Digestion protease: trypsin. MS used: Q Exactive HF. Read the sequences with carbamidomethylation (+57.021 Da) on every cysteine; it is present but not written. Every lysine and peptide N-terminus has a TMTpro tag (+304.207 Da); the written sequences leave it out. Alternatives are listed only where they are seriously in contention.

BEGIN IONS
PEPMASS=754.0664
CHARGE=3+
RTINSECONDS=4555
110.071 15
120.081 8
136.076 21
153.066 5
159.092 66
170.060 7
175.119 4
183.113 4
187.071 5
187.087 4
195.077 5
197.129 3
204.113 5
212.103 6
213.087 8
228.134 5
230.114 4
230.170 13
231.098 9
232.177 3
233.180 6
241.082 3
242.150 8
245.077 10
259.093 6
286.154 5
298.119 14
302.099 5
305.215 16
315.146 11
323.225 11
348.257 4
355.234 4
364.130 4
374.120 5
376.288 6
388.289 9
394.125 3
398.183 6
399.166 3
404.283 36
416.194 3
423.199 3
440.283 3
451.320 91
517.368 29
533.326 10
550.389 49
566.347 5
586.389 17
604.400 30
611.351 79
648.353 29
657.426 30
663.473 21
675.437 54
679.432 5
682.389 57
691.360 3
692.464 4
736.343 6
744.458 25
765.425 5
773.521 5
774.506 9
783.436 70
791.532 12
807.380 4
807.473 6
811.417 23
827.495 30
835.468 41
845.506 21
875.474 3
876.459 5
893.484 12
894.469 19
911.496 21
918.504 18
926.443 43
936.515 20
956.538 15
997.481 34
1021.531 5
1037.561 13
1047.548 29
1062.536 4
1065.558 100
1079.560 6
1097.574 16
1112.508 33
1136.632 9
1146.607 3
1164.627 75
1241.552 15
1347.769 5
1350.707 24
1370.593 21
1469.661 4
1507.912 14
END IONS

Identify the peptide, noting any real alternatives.
VEDYDADEEVQLVK (very high)

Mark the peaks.
136.08 -> imm(Y); 302.10 -> internal-DAD; 305.22 -> whole tag; 374.12 -> internal-DEE; 376.29 -> a1; 394.13 -> internal-DYD; 404.28 -> b1; 451.32 -> y1; 533.33 -> b2; 550.39 -> y2; 648.35 -> b3; 663.47 -> y3; 773.52 -> y4-H2O; 774.51 -> y4-NH3; 791.53 -> y4; 811.42 -> b4; 926.44 -> b5; 997.48 -> b6; 1112.51 -> b7; 1241.55 -> b8; 1370.59 -> b9; 1469.66 -> b10

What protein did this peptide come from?
Basal cell adhesion molecule (Bcam, Q9ESS6), residues 333 to 346.

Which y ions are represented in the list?
y1, y2, y3 and y4.